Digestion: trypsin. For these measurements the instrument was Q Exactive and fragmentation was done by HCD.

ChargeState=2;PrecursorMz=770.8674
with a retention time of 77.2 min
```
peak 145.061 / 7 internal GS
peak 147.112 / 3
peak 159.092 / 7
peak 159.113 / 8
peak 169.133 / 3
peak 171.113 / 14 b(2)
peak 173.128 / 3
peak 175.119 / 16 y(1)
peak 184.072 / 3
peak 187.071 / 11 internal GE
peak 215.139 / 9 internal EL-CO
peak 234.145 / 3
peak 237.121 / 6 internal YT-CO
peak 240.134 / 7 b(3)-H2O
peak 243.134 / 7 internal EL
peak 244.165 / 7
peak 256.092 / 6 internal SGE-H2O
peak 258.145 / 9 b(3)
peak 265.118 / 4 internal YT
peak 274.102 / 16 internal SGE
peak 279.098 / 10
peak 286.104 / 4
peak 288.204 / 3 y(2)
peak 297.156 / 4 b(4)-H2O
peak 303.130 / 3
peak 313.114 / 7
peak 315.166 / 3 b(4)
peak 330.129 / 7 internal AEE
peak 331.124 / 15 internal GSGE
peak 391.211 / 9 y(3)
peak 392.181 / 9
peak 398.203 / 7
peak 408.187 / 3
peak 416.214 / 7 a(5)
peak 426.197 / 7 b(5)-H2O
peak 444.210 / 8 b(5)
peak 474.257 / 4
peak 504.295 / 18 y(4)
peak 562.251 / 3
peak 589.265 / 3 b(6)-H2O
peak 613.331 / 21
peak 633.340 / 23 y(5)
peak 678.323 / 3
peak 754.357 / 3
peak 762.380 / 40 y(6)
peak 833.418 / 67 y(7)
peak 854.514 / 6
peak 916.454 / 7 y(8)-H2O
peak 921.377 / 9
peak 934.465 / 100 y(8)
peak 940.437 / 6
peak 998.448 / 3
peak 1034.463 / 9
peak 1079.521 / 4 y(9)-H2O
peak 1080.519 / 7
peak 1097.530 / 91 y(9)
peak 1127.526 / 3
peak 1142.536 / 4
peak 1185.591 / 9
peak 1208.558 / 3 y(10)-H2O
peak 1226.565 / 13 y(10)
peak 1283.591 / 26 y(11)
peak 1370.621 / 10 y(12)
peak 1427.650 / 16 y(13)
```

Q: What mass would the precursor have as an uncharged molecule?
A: The m/z less the proton mass (1.00728), all multiplied by 2, is 1539.720 Da.

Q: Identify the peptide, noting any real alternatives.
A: LGSGEYTAEELCIR
Confidence: firm, 99%

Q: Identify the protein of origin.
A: Tyrosine-protein kinase (Jak1, A6JRN2), residues 50 to 63 (shared; other genes: 1).

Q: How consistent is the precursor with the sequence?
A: Expected m/z 770.8692; deviation -2.4 ppm.

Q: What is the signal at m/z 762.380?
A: m/z 762.380, ion y(6), the last 6 residues (EELCIR), charge 1+.